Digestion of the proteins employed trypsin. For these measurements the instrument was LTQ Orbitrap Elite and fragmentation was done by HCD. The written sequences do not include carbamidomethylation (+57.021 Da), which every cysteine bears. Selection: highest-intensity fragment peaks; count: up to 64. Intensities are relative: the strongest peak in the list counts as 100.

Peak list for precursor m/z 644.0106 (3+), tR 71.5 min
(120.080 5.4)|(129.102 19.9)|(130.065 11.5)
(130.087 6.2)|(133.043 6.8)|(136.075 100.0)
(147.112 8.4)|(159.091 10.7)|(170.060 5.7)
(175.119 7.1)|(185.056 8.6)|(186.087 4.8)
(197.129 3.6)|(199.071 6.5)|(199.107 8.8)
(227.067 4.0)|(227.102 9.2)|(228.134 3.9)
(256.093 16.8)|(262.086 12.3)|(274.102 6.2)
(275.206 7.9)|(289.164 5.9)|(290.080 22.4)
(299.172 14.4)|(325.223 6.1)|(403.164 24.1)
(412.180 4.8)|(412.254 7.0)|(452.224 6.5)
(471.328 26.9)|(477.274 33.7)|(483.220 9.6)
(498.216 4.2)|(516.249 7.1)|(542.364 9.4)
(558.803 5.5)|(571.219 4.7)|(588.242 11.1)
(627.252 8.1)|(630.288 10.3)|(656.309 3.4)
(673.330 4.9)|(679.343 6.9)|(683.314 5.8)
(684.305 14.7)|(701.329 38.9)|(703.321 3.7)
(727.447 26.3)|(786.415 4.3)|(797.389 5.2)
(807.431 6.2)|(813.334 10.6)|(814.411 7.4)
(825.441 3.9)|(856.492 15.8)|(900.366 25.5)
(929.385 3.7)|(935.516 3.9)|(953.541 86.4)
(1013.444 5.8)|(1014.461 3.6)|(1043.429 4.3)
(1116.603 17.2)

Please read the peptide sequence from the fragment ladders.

The precursor ion at m/z 644.0106 carries charge 3+, so its neutral mass is 1929.010 Da.

y series, read from the C-terminus, beginning at water plus a proton (19.018):
y1 147.112: +128.094 = K
y2 275.206: +128.094 = K
y4 471.328: +196.122 = a gap consistent with P + V
y5 542.364: +71.036 = A
y7 727.447: +185.083 = a gap consistent with A + N, or G + Q
y8 856.492: +129.045 = E
y9 953.541: +97.049 = P
y10 1116.603: +163.062 = Y
Whole peptide (MH+) minus the last y ion: 813.41 = an unresolved gap

Start at 1.007 (a proton) and follow the b series from the N-terminus:
b2 290.080: +289.073 = a gap consistent with C(+57.02) + E
b3 403.164: +113.084 = L/I
b4 516.249: +113.085 = L/I
b5 630.288: +114.039 = N
b6 701.329: +71.041 = A
b7 814.411: +113.082 = L/I

What the steps support is [289.073 Da]LLNALYPE[185.083 Da]A[196.122 Da]KK; they leave the rest open. Leu and Ile weigh the same, so both are written L.

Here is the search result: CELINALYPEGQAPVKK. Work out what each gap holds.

289.073: C(cam)E, 289.073 by calculation
185.083: GQ, 185.080 by calculation
196.122: PV, 196.121 by calculation
Total: 1929.003 Da calculated, 1929.010 Da from the precursor.

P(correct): 99%
Fragment annotation:
136.075  immonium Y
953.541  y9
701.329  b6
477.274  y9++
471.328  y4
727.447  y7
403.164  b3
290.080  b2
129.102  y1-H2O
1116.603  y10
856.492  y8
684.305  b6-NH3
299.172  int INA
262.086  a2
630.288  b5
483.220  int PEGQA
542.364  y5
227.102  int PE
199.107  int PE-CO
147.112  y1
275.206  y2
814.411  b7
516.249  b4
412.254  int LINA
133.043  a1
130.087  y1-NH3
325.223  int PVK
683.314  b6-H2O
558.803  y10++
797.389  b7-NH3
673.330  a6
186.087  int NA
412.180  int PEGQ
786.415  a7
228.134  int IN
197.129  int PV